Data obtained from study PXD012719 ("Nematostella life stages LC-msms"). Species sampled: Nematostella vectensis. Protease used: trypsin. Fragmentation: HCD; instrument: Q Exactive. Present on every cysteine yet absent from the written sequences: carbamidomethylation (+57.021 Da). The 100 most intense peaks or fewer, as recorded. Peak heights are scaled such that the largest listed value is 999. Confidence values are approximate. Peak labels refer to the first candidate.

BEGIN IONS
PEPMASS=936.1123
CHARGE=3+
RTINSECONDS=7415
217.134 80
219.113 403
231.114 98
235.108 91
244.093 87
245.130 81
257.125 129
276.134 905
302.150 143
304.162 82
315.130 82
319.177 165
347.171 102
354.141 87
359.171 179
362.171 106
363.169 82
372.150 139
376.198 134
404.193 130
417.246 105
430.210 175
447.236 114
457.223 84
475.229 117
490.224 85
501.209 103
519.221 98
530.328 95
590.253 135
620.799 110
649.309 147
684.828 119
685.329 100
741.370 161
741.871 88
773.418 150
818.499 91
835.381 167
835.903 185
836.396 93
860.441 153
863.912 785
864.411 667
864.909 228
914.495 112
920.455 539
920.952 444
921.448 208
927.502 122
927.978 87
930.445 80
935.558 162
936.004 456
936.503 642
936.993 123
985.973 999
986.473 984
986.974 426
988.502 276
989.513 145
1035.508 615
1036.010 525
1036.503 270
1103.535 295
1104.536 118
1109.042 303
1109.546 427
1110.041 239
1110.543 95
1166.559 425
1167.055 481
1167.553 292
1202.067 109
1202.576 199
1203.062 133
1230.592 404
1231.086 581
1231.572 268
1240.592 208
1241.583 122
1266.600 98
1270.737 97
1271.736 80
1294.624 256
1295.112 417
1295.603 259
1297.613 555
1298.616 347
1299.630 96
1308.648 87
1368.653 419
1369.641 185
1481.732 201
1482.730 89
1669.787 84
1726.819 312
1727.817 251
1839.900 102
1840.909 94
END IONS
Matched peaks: y2 +ER (304.162) | y3 +I (417.246) | y4 +I (530.328) | y7 +GGE (773.418) | y8 +S (860.441) | y9 +Q (988.502) | y10 +D (1103.535) | y11 +H (1240.592) | y11^2+ (620.799) | y12 +G (1297.613) | y12^2+ (649.309) | y13 +A (1368.653) | y13^2+ (684.828) | y14 +L (1481.732) | y14^2+ (741.370) | y16 +GM (1669.787) | y17 +G (1726.819) | y17^2+ (863.912) | y18 +L (1839.900) | y18^2+ (920.455) | y19^2+ +M (985.973) | y20^2+ +V (1035.508) | y21^2+ +F (1109.042) | y22^2+ +D (1166.559) | y23^2+ +A (1202.067) | y24^2+ +G (1230.592) | y26^2+ +GA (1294.624) | b2 +AF (219.113) | b3 +G (276.134) | b4 +A (347.171) | b5 +G (404.193) | b6 +A (475.229) | b7 +D (590.253) | b6-H2O (457.223) | a4 (319.177) | a5 (376.198) | a6 (447.236) | precursor-NH3^3+ (930.445) | VM internal (231.114) | DQ internal (244.093) | ML internal (245.130) | GAGA internal (257.125) | AGAD internal (315.130) | MLGG internal (359.171) | DFV internal (362.171) | y13^2+ iso1 (685.329) | y14^2+ iso1 (741.871) | y17^2+ iso1 (864.411) | y17^2+ iso2 (864.909) | y18^2+ iso1 (920.952) | y18^2+ iso2 (921.448) | y19^2+ iso1 (986.473) | y19^2+ iso2 (986.974) | y9 iso1 (989.513) | y20^2+ iso1 (1036.010) | y20^2+ iso2 (1036.503) | y10 iso1 (1104.536) | y21^2+ iso1 (1109.546) | y21^2+ iso2 (1110.041) | y21^2+ iso3 (1110.543) | y22^2+ iso1 (1167.055) | y22^2+ iso2 (1167.553) | y23^2+ iso1 (1202.576) | y24^2+ iso1 (1231.086) | y12 iso1 (1298.616) | y12 iso2 (1299.630) | y14 iso1 (1482.730) | y17 iso1 (1727.817) | y18 iso1 (1840.909)
Assignment: AFGAGADFVMLGGMLAGHDQSGGEIIER 0.99
Formula: C121H188N34O39S2
Calculated monoisotopic mass: 2805.3214 Da
Precursor error: -2.3 ppm
Cleavages seen: 22 of 27
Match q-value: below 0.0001
Protein match: GMP reductase (NEMVEDRAFT_v1g227565, A7SWU4)
Protein positions: 233-260
Organism: Nematostella vectensis
Observed mass: 2805.315 Da
Order taken from the database: A1-F2, G13-M14, G22-E24, E27-R28